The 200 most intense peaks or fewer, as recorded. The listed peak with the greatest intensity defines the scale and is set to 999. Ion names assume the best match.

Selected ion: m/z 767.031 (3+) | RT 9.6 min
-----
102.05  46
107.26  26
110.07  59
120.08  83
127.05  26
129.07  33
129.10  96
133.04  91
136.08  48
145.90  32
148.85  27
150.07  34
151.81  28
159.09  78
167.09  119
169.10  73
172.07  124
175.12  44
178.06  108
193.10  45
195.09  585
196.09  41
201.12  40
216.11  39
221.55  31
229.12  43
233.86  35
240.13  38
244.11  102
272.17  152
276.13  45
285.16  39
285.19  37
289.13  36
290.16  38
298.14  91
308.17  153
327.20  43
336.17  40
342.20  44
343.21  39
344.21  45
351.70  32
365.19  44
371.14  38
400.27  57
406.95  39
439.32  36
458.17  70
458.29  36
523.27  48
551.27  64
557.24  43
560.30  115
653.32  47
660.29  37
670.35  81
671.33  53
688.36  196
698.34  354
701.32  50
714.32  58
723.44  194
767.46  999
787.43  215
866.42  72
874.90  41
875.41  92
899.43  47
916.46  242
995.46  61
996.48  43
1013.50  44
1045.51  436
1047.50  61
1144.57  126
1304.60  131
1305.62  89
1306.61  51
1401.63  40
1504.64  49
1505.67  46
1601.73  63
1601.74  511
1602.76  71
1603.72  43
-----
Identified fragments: 175.12 is y1 +R; 272.17 is y2 +P; 400.27 is y3 +K; 560.30 is y4 +C(cam); 688.36 is y5 +Q; 787.43 is y6 +V; 916.46 is y7 +E; 1045.51 is y8 +E; 1144.57 is y9 +V; 1304.60 is y10 +C(cam); 1601.74 is y13 +PAE; 874.90 is y14++ +F; 195.09 is b2 +GH; 308.17 is b3 +I; 365.19 is b4 +G; 551.27 is b5 +W; 276.13 is b5++; 698.34 is b6 +F; 866.42 is b8 +PA; 995.46 is b9 +E; 671.33 is y5-NH3; 336.17 is y5-NH3++; 899.43 is y7-NH3; 290.16 is b3-H2O; 167.09 is a2; 523.27 is a5; 169.10 is int PA; 201.12 is int VE-CO; 216.11 is int GW-CO; 229.12 is int VE; 244.11 is int GW; 289.13 is int C(cam)K; 298.14 is int PAE; 458.17 is int PAEC(cam); 102.05 is imm E; 110.07 is imm H; 120.08 is imm F; 133.04 is imm C(cam); 159.09 is imm W; 196.09 is b2 isotope
Best hit: GHIGWFPAEC(cam)VEEVQC(cam)KPR
Match probability: 99%
Chemical formula: C101H151N29O29S2 | Calculated mass: 2298.0674 Da | Explained intensity: 59% | Cleavages seen: 16 of 18 | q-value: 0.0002 | Observed mass: 2298.071 Da | Order not shown by the fragments: G1-H2, P7-A8

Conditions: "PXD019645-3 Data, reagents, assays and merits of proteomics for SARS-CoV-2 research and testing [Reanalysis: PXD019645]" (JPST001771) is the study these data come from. The study provides deep proteomes of cell line models used in SARS-CoV-2 research (Calu-3, Caco-2, ACE2-transfected A549, Vero E6) and follows proteome changes upon SARS-CoV-2 infection of Vero E6 cells. It also builds spectral libraries for DIA and PRM assays of viral proteins. The sample: material: cells. The enzyme used for digestion was trypsin. Note that the instrument was Orbitrap Fusion Lumos.